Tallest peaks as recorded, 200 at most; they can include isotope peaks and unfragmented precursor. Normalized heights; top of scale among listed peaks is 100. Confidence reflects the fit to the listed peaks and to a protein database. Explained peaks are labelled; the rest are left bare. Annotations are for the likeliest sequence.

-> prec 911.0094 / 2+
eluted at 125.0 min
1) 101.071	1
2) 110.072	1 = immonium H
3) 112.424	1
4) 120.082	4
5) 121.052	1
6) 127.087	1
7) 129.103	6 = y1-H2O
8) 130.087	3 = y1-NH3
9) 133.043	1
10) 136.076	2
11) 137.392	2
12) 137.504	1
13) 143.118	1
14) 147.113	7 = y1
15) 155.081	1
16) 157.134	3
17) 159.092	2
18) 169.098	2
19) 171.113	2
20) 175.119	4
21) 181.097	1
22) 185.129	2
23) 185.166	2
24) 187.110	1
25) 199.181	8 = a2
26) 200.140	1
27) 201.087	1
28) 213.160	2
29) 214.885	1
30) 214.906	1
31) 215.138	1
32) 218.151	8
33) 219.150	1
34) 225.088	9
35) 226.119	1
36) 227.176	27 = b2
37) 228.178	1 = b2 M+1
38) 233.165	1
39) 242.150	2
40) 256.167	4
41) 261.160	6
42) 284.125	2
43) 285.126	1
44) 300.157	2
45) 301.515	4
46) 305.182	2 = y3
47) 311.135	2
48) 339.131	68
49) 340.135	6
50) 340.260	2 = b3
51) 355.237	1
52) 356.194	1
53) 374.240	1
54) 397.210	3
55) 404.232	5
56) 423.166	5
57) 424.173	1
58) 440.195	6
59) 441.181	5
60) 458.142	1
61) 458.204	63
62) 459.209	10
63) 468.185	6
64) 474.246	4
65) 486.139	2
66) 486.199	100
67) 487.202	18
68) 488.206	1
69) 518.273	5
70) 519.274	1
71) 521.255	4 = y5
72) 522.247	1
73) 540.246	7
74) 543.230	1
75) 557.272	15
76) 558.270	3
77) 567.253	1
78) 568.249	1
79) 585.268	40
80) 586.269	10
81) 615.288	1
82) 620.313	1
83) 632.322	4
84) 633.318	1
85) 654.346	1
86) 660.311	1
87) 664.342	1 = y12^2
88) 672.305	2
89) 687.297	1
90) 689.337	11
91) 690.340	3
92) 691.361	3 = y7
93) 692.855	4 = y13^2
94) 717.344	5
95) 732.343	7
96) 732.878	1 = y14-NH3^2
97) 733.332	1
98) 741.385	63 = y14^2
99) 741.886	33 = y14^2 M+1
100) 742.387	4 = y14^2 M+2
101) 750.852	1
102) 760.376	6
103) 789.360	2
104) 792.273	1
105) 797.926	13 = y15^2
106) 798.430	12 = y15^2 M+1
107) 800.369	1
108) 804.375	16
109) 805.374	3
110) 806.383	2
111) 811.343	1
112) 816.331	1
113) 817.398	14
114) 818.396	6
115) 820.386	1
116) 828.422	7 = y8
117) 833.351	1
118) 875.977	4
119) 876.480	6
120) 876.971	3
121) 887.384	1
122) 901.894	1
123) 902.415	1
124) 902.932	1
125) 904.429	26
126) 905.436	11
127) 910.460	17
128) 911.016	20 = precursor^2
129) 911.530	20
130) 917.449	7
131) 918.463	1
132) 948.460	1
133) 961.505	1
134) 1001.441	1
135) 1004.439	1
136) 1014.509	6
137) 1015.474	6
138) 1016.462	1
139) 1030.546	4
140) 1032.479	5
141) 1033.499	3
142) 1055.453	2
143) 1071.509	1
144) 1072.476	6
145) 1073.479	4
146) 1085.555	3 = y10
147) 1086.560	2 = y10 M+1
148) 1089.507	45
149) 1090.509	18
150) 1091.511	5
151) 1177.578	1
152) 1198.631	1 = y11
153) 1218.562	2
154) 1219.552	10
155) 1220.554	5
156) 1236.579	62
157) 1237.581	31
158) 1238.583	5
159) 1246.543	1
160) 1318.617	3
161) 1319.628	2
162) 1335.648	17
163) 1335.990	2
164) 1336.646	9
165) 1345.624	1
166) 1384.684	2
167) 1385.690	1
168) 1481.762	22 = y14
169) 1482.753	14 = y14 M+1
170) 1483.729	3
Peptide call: LLLPGELAK(+58.01)HAVSEGTK [more likely than not, 70%]

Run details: Sample details: organism: Gallus gallus; fraction: high-pH fraction 7. Digestion: trypsin. The instrument was Q Exactive, and the fragmentation method was HCD.